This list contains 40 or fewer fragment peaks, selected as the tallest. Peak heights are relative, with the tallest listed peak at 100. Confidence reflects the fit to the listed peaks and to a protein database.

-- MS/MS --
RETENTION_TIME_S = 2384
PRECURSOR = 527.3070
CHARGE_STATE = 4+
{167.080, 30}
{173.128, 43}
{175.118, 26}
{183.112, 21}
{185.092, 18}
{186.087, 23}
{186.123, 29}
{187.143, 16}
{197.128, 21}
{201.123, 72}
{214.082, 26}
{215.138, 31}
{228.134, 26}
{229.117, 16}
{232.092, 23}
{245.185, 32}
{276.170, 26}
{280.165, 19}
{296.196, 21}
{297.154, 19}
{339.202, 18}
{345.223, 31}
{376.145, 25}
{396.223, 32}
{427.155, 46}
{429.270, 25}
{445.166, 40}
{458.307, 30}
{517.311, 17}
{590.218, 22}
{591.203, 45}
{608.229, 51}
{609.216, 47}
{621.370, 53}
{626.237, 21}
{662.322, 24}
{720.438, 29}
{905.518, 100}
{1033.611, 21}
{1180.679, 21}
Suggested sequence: VEGKVQVSVFKGQVYILGR
Probability: 99%
Alternative assignments: none found
Matched intensity: 36%
Backbone bonds with an ion: 9 of 18
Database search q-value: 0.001
Fragment assignments: {"175.118": "y1", "201.123": "a2", "229.117": "b2", "345.223": "y3", "396.223": "b4-H2O", "458.307": "y4", "517.311": "y9^2", "621.370": "y5", "720.438": "y6", "905.518": "y8", "1033.611": "y9", "1180.679": "y10"}

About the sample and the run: Experimental condition: genotype: wild type. Protease for the digest: trypsin. Note that fragmentation was by HCD.